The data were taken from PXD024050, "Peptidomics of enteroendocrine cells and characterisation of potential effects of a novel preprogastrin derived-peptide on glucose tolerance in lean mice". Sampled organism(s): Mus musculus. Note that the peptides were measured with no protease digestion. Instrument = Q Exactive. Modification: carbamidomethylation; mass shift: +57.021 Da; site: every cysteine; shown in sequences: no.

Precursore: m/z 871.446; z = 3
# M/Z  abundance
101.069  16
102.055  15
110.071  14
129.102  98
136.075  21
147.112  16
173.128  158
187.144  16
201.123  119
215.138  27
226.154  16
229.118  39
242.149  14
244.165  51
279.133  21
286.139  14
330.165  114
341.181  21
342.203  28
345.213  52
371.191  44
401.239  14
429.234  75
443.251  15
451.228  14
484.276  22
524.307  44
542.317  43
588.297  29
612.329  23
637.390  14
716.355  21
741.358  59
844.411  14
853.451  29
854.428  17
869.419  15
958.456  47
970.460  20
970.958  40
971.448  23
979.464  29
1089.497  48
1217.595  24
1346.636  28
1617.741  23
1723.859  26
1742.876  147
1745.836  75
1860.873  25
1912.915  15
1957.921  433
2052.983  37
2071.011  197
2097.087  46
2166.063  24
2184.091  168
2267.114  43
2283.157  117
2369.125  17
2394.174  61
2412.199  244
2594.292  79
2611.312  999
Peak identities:
147.112 y(1)
244.165 y(2)
345.213 y(3)
588.297 y(6)
716.355 y(7)
844.411 y(8)
958.456 y(9)
1089.497 y(10)
1217.595 y(11)
1346.636 y(12)
1617.741 y(15)
1745.836 y(16)
1860.873 y(17)
1957.921 y(18)
979.464 y(18)²⁺
2071.011 y(19)
2184.091 y(20)
2283.157 y(21)
2412.199 y(22)
201.123 b(2)
330.165 b(3)
429.234 b(4)
542.317 b(5)
129.102 y(1)-H2O
226.154 y(2)-H2O
286.139 y(6)-NH3²⁺
970.460 y(18)-H2O²⁺
970.958 y(18)-NH3²⁺
2052.983 y(19)-H2O
2166.063 y(20)-H2O
2394.174 y(22)-H2O
524.307 b(5)-H2O
637.390 b(6)-H2O
173.128 a(2)
401.239 a(4)
229.118 int VE
341.181 int PDK
342.203 int EVL
102.055 imm E
Best hit: TVEVLLPDKAAEEKMNQQGADTPK
Probability: 0.99
PTMs: none; Elemental formula: C111H186N30O40S; Monoisotopic mass: 2611.3163 Da; Share of listed intensity explained: 60%; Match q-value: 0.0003; Protein's organism: Mus musculus; Neutral mass: 2611.316 Da; Stretches of unproven order: T1-V2, A10-E12, G19-D21